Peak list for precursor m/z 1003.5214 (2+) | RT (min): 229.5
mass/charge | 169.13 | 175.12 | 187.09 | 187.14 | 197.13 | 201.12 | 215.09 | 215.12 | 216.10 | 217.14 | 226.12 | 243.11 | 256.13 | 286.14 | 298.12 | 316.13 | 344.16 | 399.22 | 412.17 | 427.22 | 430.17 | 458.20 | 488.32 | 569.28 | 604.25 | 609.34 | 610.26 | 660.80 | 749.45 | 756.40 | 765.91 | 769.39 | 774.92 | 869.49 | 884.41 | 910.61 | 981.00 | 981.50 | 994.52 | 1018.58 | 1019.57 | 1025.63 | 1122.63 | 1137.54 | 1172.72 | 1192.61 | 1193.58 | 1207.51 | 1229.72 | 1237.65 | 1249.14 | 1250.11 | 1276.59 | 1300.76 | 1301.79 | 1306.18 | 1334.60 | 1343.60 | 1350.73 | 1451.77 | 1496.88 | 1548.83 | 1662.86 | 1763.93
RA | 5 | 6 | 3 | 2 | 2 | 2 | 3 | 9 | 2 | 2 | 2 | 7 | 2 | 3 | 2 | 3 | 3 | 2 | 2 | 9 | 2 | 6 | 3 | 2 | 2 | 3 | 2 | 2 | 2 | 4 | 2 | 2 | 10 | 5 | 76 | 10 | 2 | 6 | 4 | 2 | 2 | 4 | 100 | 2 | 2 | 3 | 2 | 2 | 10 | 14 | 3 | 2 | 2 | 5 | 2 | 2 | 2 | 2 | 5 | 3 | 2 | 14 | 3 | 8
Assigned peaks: -
Peptide call: not identified
Neutral mass: 2005.028 Da

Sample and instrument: The sample: organism: Synechococcus; treatment: cyanophage infection. The enzyme used for digestion was trypsin. Instrument: Q Exactive (fragmentation by HCD).